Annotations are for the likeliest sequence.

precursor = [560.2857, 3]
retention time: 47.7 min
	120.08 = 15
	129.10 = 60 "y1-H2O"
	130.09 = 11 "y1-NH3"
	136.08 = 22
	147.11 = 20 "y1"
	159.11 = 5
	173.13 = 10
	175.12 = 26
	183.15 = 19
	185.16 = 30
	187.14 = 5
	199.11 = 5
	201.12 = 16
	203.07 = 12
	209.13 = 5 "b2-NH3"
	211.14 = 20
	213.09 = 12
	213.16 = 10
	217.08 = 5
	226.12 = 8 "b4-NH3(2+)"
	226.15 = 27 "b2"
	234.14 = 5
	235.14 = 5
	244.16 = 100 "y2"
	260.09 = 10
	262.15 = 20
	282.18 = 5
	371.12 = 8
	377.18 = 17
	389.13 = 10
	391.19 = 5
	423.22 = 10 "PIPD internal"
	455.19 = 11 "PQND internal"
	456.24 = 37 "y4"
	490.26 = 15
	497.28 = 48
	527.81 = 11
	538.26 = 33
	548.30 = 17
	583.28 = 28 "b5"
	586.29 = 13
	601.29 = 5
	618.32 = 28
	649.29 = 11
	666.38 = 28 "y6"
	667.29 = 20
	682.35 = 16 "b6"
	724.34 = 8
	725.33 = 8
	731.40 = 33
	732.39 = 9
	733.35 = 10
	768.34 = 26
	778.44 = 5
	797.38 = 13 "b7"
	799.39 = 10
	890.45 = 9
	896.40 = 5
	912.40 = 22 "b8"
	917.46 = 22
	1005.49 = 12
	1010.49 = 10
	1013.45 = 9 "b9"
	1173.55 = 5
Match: KPQNDVDDTPIPDPK
Match confidence: highly likely
Not ruled out: none close
Formula: C72H115N19O27
Explained intensity: 38%
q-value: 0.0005
Protein: non-specific serine/threonine protein kinase (MEDL_32151, A0A8S3SA43)
Organism: Mytilus edulis
Observed mass: 1677.835 Da
Stretches of unproven order: K1-P2, Q3-D5, P10-I11, P12-D13

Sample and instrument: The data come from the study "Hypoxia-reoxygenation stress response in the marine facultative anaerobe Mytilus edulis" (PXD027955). Organism(s): Mytilus edulis. Recorded for this sample: material: digestive gland mitochondria; extract: phosphoprotein enrichment; treatment: hypoxia-reoxygenation (10 min anoxia, 15 min reoxygenation). Enzyme: trypsin. Instrument of acquisition: Q Exactive.